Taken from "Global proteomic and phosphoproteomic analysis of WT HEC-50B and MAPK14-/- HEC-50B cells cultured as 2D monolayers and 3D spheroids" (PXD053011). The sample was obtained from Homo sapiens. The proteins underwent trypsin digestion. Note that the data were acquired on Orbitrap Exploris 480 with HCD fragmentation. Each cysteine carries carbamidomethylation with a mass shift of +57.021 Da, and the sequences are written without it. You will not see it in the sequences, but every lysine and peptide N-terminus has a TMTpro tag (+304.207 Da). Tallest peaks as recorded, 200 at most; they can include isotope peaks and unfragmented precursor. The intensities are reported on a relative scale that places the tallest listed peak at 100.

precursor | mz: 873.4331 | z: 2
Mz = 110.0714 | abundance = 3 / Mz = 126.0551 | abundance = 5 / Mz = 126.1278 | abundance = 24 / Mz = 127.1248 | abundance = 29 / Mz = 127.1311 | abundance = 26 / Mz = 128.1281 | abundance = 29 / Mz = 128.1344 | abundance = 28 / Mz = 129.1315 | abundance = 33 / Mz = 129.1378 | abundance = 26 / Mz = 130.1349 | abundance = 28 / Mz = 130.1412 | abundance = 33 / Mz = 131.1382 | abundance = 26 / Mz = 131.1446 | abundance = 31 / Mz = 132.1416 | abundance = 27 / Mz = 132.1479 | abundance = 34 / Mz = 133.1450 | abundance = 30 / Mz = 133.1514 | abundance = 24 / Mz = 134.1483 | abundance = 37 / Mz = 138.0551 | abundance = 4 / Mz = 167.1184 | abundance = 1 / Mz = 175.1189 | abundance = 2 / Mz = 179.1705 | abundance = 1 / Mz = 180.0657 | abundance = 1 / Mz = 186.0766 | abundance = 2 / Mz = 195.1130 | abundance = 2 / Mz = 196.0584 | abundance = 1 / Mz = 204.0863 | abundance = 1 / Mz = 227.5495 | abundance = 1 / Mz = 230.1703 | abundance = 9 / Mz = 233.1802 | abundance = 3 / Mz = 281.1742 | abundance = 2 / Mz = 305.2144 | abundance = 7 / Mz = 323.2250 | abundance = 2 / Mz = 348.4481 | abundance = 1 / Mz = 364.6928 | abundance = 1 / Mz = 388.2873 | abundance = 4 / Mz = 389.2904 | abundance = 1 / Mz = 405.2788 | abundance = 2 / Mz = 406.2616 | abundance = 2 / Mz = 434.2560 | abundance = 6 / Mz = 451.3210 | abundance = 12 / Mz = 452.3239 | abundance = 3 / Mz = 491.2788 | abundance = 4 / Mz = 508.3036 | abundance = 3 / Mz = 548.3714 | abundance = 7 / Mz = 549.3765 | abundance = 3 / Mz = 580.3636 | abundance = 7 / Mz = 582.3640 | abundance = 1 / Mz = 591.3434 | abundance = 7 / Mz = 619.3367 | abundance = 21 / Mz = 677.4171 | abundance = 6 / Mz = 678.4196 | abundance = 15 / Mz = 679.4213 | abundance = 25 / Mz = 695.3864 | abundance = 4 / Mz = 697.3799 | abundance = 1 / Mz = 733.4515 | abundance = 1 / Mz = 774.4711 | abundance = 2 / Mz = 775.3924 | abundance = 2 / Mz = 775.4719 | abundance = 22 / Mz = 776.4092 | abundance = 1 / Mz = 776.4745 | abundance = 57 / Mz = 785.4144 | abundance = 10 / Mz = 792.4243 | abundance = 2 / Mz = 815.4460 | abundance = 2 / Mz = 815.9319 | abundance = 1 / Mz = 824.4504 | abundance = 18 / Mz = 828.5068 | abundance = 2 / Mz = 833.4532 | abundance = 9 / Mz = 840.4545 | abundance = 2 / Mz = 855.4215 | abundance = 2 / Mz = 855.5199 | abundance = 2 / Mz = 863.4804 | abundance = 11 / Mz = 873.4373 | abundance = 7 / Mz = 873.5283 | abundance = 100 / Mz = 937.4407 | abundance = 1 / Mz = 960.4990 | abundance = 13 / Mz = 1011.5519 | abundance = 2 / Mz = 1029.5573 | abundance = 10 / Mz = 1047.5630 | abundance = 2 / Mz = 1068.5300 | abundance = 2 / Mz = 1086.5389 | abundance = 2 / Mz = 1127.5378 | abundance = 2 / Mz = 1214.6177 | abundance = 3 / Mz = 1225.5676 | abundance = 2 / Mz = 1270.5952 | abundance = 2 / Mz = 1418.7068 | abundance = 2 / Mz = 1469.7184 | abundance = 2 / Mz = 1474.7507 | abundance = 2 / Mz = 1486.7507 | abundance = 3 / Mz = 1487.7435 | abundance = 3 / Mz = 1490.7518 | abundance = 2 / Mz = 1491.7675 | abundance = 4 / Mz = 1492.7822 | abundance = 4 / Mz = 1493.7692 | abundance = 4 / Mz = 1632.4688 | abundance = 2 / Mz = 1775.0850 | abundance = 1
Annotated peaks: 451.3210: y1+ +K, 580.3636: y2+ +E, 695.3864: y3+ +D, 863.4804: y5+ +PA, 1127.5378: y7+ +PS(+79.97), 434.2560: b1+ +E, 491.2788: b2+ +G, 619.3367: b3+ +Q, 1029.5573: y7-H3PO4+, 785.4144: b5-H3PO4+, 1068.5300: b8-H3PO4+, 406.2616: a1+, 591.3434: a3+, 824.4504: prec-H3PO4++, 873.4373: prec++, 305.2144: intact tag, 126.1278: tag reporter, 127.1248: tag reporter, 127.1311: tag reporter, 128.1281: tag reporter, 128.1344: tag reporter, 129.1315: tag reporter, 129.1378: tag reporter, 130.1349: tag reporter, 130.1412: tag reporter, 131.1382: tag reporter, 131.1446: tag reporter, 132.1416: tag reporter, 132.1479: tag reporter, 133.1450: tag reporter, 133.1514: tag reporter, 134.1483: tag reporter, 452.3239: y1+ isotope
Peptide: EGQPS(+79.97)PADEK (prob. 0.99)
Mods: phosphorylation on S5
Formula: C59[13C]14H119N14[15N]4O28P
Monoisotopic mass: 1744.8530 Da
Precursor mass error: -0.8 ppm
Bonds covered: 7 of 9
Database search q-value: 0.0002
Taxon: Homo sapiens
Neutral mass: 1744.852 Da
Residues whose order the peaks leave open: P4-S5, P6-A7